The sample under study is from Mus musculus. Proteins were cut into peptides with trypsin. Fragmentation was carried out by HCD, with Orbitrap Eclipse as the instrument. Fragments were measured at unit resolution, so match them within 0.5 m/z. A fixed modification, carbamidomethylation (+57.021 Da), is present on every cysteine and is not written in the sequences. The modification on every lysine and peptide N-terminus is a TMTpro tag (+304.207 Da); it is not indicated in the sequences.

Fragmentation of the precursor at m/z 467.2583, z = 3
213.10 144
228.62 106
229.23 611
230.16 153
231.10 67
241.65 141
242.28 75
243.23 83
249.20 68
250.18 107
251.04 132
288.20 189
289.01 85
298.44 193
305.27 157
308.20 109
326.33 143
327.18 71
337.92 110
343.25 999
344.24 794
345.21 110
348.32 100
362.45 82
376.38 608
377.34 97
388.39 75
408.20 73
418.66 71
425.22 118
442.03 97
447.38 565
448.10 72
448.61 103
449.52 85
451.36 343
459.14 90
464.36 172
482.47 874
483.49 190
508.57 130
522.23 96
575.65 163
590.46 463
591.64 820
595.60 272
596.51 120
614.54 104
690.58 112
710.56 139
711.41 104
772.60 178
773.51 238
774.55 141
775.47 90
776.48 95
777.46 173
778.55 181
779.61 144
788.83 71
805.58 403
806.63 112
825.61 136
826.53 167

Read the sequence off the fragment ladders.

The precursor appears at m/z 467.2583 with charge 3+; its neutral mass is 1398.753 Da.

y ions read from the C-terminal end; the starting point is water plus a proton (19.018):
y 482.47: +463.45 = an unresolved gap
y 595.60: +113.13 = L/I
y 710.56: +114.96 = D
y 825.61: +115.05 = D
Last y ion to whole peptide (MH+): 574.15 = a gap that could be N + R, after taking off the terminal +304.21

b series, N-terminal end first, starting from the mass of a proton (1.007):
b1 376.38: +375.37 = A with the terminal +304.21
b2 447.38: +71.00 = A
b3 575.65: +128.27 = Q
b4 690.58: +114.93 = D
b5 805.58: +115.00 = D

So far the sequence reads AAQDDL[463.45 Da], with masses in place of the unread parts. Each L may be isoleucine.

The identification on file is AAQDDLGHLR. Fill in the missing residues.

- GHLR: calculated 463.266, observed 463.45
Total: 1398.754 Da calculated, 1398.753 Da from the precursor.

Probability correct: 0.99
Labelled peaks:
482.47 → y4
595.60 → y5
298.44 → y5^2+
710.56 → y6
825.61 → y7
376.38 → b1
447.38 → b2
575.65 → b3
690.58 → b4
805.58 → b5
348.32 → a1
377.34 → b1 iso1
483.49 → y4 iso1
596.51 → y5 iso1
806.63 → b5 iso1